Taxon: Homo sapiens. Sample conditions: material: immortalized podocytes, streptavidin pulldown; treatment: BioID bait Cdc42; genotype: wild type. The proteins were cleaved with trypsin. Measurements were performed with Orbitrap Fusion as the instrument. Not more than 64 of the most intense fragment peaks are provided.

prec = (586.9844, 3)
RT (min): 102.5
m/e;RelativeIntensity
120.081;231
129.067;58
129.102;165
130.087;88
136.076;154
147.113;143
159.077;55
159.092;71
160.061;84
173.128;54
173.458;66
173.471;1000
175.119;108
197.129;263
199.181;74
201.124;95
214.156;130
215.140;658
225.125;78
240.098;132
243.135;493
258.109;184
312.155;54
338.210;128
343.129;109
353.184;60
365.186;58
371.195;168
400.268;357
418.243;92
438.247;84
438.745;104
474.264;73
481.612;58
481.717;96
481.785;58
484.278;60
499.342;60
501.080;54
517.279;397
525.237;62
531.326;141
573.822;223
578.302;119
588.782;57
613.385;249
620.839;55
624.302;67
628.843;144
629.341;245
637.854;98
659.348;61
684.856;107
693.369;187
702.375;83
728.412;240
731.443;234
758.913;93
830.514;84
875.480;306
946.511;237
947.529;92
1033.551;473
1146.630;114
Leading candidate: ELLEQISAFDNVPRK (prob. 99%)
Modifications: none | Chemical formula: C78H127N21O25 | Calculated monoisotopic mass: 1757.9312 Da | Mass error: +0.1 ppm | Precursor neutral mass: 1757.931 Da | Residues whose order the peaks leave open: E1-L2, P13-R14
Ions assigned: 120.08 = imm(F); 129.10 = y1-H2O; 130.09 = y1-NH3; 147.11 = y1; 159.08 = int. SA; 173.13 = int. IS-CO; 197.13 = int. VP; 201.12 = int. IS; 215.14 = a2; 225.13 = b2-H2O; 240.10 = int. EQ-H2O; 243.14 = b2; 258.11 = int. EQ; 338.21 = b3-H2O; 353.18 = int. LEQ-H2O; 371.20 = int. LEQ; 400.27 = y3; 438.25 = y7++; 484.28 = int. LLEQ; 499.34 = y4; 517.28 = y9++; 573.82 = y10++; 613.39 = y5; 628.84 = y11-H2O++; 629.34 = y11-NH3++; 637.85 = y11++; 693.37 = y12-H2O++; 702.38 = y12++; 728.41 = y6; 758.91 = y13++; 875.48 = y7; 946.51 = y8; 1033.55 = y9; 1146.63 = y10